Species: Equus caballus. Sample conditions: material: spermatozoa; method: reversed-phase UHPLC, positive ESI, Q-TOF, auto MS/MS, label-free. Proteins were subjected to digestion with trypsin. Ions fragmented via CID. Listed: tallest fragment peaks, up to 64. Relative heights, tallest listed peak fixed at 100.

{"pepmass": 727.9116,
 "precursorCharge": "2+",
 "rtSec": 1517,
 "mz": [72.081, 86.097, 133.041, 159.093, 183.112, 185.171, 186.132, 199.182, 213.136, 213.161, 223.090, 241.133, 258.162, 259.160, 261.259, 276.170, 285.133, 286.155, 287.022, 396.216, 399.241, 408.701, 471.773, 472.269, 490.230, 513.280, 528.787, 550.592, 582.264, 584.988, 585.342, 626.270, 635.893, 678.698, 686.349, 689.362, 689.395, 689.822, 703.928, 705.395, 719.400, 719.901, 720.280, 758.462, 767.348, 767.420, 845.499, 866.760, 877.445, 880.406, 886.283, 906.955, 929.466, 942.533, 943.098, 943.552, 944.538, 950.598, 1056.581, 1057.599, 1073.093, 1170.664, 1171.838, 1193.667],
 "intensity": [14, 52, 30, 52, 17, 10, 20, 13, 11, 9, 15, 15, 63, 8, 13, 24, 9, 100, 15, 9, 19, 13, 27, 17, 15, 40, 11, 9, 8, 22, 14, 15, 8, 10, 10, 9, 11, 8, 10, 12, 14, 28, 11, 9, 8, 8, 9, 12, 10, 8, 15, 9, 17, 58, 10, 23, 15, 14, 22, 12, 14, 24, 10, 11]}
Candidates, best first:
* WVLNPGVVNSITR | 99%
Elemental formula: C66H107N19O18
Error: +3.1 ppm
Matched intensity: 47%
Backbone bonds with an ion: 6 of 12
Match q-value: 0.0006
Organism: Equus caballus
Observed mass: 1453.809 Da
Annotated peaks:
  286.155 b2
  258.162 a2
  942.533 y9
  86.097 Imm-L/I
  159.093 Imm-W
  513.280 b4
  471.773 y9(2+)
  276.170 y2
  1056.581 y10
  399.241 b3
  585.342 y11(2+)
  719.400 precursor-NH3(2+)
  72.081 Imm-V
  689.395 y6
  528.787 y10(2+)
  213.161 VL internal
  845.499 y8